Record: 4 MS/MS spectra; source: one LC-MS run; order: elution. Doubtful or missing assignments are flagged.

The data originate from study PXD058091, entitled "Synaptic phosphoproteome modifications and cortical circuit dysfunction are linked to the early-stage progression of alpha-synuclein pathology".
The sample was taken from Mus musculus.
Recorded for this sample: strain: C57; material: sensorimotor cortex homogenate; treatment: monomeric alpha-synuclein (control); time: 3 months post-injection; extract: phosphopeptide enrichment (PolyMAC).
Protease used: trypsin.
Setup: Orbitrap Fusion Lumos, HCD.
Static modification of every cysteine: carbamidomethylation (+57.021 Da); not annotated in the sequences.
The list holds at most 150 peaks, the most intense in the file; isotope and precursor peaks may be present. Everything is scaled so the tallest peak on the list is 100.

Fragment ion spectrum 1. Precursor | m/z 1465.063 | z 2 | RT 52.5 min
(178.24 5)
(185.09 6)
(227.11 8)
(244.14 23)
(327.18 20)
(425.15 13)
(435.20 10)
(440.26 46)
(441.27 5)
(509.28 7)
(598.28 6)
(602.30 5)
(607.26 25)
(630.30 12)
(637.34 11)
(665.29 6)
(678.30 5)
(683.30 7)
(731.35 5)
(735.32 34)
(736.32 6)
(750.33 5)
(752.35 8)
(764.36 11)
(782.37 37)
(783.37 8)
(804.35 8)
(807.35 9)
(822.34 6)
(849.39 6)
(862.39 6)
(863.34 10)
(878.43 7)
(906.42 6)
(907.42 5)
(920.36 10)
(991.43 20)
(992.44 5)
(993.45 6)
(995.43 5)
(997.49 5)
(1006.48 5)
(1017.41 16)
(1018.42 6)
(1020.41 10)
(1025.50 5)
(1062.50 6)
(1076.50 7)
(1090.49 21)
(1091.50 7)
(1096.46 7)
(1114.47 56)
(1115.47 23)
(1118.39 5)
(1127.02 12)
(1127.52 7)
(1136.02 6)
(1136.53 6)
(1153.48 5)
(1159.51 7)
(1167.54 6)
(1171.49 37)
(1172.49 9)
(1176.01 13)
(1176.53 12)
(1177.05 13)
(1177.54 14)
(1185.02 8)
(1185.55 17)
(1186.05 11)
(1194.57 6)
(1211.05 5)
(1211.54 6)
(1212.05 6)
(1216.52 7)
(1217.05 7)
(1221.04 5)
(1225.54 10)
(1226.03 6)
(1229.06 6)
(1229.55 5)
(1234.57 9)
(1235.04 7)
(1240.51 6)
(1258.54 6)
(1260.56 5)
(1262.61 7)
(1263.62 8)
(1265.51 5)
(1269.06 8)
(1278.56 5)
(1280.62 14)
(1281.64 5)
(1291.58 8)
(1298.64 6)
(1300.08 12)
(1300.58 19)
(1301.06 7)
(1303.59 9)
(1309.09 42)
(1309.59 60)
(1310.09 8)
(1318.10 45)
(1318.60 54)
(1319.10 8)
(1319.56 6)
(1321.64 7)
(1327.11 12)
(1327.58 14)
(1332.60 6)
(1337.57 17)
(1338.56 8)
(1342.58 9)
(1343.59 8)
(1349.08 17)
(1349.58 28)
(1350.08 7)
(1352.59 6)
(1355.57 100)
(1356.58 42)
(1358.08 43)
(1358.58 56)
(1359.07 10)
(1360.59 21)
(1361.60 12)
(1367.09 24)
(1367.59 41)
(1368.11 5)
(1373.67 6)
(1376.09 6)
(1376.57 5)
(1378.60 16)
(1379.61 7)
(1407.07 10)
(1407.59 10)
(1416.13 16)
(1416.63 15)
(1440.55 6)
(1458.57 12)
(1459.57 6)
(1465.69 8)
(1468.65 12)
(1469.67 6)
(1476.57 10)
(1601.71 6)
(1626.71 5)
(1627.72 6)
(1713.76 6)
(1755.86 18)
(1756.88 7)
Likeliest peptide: none found

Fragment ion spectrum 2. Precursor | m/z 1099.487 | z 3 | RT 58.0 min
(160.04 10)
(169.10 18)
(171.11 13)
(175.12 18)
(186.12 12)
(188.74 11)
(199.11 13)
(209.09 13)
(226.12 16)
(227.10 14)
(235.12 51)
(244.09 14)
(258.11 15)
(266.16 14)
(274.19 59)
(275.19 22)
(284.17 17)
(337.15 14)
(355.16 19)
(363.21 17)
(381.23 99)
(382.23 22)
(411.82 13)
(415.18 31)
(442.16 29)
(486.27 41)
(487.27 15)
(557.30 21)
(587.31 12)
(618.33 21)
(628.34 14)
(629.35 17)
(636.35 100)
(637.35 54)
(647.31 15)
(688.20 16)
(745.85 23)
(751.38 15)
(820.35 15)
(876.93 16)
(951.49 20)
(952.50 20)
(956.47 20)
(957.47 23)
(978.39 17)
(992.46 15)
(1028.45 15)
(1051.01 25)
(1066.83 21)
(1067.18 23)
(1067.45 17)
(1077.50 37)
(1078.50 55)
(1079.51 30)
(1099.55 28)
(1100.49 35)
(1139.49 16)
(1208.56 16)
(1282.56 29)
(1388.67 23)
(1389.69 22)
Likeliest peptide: TPSELHNDNFSLSTIAEGS[Phospho]HPNDDPSAPHK with an M+2 precursor
Probability: 0.35
Alternatives: TPSELHNDNFS[Phospho]LSTIAEGSHPNDDPSAPHK with an M+2 precursor (0.15); TPSELHNDNFSLS[Phospho]TIAEGSHPNDDPSAPHK with an M+2 precursor (0.15); TPSELHNDNFSLST[Phospho]IAEGSHPNDDPSAPHK with an M+2 precursor (0.10)
Ion assignments (first sequence):
| m/z | ion |
|---|---|
| 636.35 | y6 |
| 381.23 | y3 |
| 1078.50 | y10 isotope |
| 637.35 | y6 isotope |
| 1077.50 | y10 |
| 415.18 | b4 |
| 957.47 | b18++ |
| 382.23 | y3 isotope |
| 618.33 | y6-H2O |
| 284.17 | y2 |
| 363.21 | y3-H2O |
| 647.31 | b6-H2O |
| 751.38 | y7 |
| 258.11 | internal AEG |
| 266.16 | y2-H2O |
| 171.11 | a2 |
| 199.11 | b2 |

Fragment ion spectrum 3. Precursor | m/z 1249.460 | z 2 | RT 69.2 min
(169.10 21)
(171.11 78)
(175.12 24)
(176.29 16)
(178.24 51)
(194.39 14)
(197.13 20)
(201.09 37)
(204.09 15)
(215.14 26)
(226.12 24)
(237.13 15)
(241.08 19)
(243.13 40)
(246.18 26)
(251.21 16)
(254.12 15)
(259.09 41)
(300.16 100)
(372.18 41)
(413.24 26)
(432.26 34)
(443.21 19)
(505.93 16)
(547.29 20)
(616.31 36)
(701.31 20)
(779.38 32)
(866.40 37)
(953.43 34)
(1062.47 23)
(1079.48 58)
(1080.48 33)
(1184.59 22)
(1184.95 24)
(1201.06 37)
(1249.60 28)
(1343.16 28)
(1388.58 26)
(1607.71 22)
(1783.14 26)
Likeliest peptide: VAELEEEQS[Phospho]QGS[Phospho]SSYS[Phospho]DWVK
Probability: 0.50
Alternatives: VAELEEEQS[Phospho]QGSS[Phospho]SYS[Phospho]DWVK (0.25); VAELEEEQSQGS[Phospho]S[Phospho]SYS[Phospho]DWVK (0.10); VAELEEEQS[Phospho]QGSSS[Phospho]YS[Phospho]DWVK (0.05)
Ion assignments (first sequence):
| m/z | ion |
|---|---|
| 300.16 | b3 |
| 171.11 | b2 |
| 372.18 | internal ELE |
| 866.40 | y7-H3PO4 |
| 616.31 | y5-H3PO4 |
| 953.43 | y8-H3PO4 |
| 432.26 | y3 |
| 779.38 | y6-H3PO4 |
| 413.24 | b4 |
| 246.18 | y2 |
| 547.29 | y4 |
| 443.21 | internal AELE |

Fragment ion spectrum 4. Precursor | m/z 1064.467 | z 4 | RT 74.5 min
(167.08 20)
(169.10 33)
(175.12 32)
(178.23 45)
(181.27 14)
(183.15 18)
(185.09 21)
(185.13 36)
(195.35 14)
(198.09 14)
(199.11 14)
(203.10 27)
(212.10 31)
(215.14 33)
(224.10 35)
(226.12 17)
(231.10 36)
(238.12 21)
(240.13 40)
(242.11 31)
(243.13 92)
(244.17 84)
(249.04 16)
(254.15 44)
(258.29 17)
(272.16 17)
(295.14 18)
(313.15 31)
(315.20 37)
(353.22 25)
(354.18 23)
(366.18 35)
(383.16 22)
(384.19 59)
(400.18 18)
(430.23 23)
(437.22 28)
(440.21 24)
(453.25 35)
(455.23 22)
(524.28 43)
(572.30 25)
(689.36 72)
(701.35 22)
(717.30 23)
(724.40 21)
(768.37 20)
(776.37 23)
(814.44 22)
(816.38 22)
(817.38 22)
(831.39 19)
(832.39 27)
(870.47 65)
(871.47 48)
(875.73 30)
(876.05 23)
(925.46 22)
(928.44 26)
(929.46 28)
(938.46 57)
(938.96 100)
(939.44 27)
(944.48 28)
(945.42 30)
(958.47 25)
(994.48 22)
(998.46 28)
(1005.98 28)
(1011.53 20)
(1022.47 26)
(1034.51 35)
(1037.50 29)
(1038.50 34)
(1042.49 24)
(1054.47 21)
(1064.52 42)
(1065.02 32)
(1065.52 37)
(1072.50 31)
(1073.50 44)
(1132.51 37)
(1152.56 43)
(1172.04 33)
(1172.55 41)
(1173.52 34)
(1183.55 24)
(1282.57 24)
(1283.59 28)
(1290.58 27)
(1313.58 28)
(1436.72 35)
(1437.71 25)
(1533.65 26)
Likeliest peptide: IELPNSTSTEVEMT[Phospho]PS[Phospho]SEASEPVQN[Deamidated]GNLSHNIEAADAPK
Probability: 0.85
Ion assignments:
| m/z | ion |
|---|---|
| 938.96 | y18++ isotope |
| 243.13 | b2 |
| 244.17 | y2 |
| 938.46 | y18++ |
| 1073.50 | y21-NH3++ |
| 1152.56 | y11 |
| 315.20 | y3 |
| 1436.72 | y14 |
| 215.14 | a2 |
| 1072.50 | b10 |
| 1037.50 | y20-H2O++ |
| 1283.59 | b12-NH3 |
| 1313.58 | y25-NH3++ |
| 929.46 | y18-H2O++ |
| 1533.65 | y28-H2O++ |
| 572.30 | y6 |
| 440.21 | internal PVQN[Deamidated] |
| 430.23 | y4 |
| 776.37 | y15++ |
| 814.44 | y8 |
| 701.35 | y7 |
| 925.46 | b9-H2O |
| 994.48 | y19-NH3++ |
| 831.39 | y16-H2O++ |
| 400.18 | internal PNST |